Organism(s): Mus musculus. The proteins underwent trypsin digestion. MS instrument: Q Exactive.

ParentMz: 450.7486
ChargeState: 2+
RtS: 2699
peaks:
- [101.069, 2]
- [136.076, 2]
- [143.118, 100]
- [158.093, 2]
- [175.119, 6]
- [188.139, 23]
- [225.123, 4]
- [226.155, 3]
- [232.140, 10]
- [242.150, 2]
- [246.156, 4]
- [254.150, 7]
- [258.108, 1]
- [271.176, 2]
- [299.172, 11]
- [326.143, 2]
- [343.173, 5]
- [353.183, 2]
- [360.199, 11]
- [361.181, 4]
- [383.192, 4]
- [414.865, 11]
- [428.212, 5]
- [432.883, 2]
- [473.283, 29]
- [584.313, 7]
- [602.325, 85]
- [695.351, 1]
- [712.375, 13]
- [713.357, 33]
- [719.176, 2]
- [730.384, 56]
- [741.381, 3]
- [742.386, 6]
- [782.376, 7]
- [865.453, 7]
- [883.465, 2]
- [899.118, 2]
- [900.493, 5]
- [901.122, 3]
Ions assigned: 143.118 a1, 158.093 y1-NH3, 175.119 y1, 232.140 y2, 242.150 LQ internal, 258.108 QE internal, 271.176 a2, 299.172 b2, 343.173 y3-NH3, 360.199 y3, 428.212 b3, 473.283 y4, 584.313 y5-H2O, 602.325 y5, 712.375 y6-H2O, 713.357 y6-NH3, 730.384 y6, 900.493 p
Proposed peptides:
1. [Carbamidomethyl]-LQELQGR - very likely
Modified residues: carbamidomethylation on the N-terminus
Calculated mass: 899.4825 Da
Precursor mass error: +0.2 ppm
Cleavages seen: 6 of 6
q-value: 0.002
Residues the ladder does not order: none